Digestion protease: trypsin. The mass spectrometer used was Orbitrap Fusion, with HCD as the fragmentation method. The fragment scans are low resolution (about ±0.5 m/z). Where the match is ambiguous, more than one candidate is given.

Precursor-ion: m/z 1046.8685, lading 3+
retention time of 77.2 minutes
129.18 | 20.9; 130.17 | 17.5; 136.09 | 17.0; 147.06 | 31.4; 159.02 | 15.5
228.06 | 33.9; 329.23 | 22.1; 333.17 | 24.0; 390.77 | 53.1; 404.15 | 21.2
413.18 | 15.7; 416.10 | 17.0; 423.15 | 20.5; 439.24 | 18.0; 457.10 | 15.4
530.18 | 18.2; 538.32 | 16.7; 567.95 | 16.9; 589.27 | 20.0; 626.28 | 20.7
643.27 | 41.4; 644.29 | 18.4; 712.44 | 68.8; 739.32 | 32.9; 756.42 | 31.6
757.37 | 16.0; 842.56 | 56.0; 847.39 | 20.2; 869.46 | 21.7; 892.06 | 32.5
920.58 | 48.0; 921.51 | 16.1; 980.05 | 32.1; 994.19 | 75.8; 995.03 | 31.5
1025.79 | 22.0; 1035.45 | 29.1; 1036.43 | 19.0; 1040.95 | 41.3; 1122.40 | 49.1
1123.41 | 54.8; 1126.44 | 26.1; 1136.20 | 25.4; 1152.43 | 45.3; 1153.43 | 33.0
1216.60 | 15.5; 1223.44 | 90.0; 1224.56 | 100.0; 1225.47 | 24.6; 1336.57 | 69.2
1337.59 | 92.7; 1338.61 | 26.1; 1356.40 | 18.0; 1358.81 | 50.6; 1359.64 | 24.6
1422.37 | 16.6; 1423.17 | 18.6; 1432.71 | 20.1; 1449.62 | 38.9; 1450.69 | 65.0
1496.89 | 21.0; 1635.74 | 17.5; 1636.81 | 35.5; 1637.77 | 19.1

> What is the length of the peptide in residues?
Peptide length = 28 residues.

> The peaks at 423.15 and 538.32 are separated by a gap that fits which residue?
The gap is 115.17, which matches aspartate (D), residue mass 115.03.

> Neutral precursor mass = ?
3137.584 Da. Working: subtract the proton mass 1.00728 from the m/z, then multiply by 3.

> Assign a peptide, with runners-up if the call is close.
LRAARPDIQISSDFIVGFPGETTEDFEK
Estimated confidence: strong, 90%

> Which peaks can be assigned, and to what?
- 994.19: b18++
- 712.44: b13++
- 842.56: b15++
- 1123.41: y20++
- 390.77: b7++
- 1358.81: b25++
- 920.58: b17++
- 1152.43: y10
- 1040.95: parent-H2O+++
- 1153.43: y10 isotope
- 892.06: b16++
- 147.06: y1
- 333.17: b6++
- 869.46: y7
- 1496.89: b27++
- 129.18: y1-H2O
- 423.15: y3
- 1432.71: b26++
- 1423.17: b26-H2O++
- 1356.40: y12
- 567.95: b10++
- 538.32: y4